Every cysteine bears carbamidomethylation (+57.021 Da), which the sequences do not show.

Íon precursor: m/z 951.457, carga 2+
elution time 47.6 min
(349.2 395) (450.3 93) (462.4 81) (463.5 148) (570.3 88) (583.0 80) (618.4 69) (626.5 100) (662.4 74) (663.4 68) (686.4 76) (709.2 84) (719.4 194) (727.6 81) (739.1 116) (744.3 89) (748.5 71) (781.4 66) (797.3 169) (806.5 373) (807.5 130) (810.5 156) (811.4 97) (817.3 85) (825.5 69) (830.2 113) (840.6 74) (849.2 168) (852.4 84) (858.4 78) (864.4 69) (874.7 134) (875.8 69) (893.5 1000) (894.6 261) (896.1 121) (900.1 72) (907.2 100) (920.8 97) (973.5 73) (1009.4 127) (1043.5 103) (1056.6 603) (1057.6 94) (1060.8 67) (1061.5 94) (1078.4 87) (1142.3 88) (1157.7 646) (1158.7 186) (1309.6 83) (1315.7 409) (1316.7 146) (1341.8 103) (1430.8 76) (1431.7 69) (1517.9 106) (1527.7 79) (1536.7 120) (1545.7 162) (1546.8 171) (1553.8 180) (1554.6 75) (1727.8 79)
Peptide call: SVGLDDGTTYSSGSLISSR, 0.99
Modified residues: none | Molecular formula: C78H128N22O33 | Monoisotopic mass: 1900.9014 Da | Share of listed intensity explained: 64% | Bond coverage: 14 of 18 | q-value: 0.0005 | Stretches of unproven order: S1-V2, G7-T8, S14-L15
Peak labels: 893.5 -> y9; 1157.7 -> y11; 1056.6 -> y10; 1315.7 -> y13; 349.2 -> y3; 806.5 -> y8; 894.6 -> y9 isotope; 719.4 -> y7; 1158.7 -> y11 isotope; 1553.8 -> b16; 1546.8 -> y15 isotope; 1545.7 -> y15; 1316.7 -> y13 isotope; 807.5 -> y8 isotope; 1009.4 -> b10; 830.2 -> y16^2; 1057.6 -> y10 isotope; 570.3 -> y11-18^2 or b6-17; 1078.4 -> b11-18; 1309.6 -> b14-18; 462.4 -> y4; 1527.7 -> y15-18; 1727.8 -> b18; 858.4 -> y17^2; 1430.8 -> y14; 1554.6 -> b16 isotope; 662.4 -> y6; 1431.7 -> y14 isotope

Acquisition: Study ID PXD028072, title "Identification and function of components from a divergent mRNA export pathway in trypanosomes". The material is from Trypanosoma cruzi Dm28c. Sample conditions: strain: Dm28c; genotype: wild type. The peptides come from proteins digested with trypsin. These spectra were measured on LTQ Orbitrap XL ETD. MS2 resolution: low (0.5 m/z tolerance).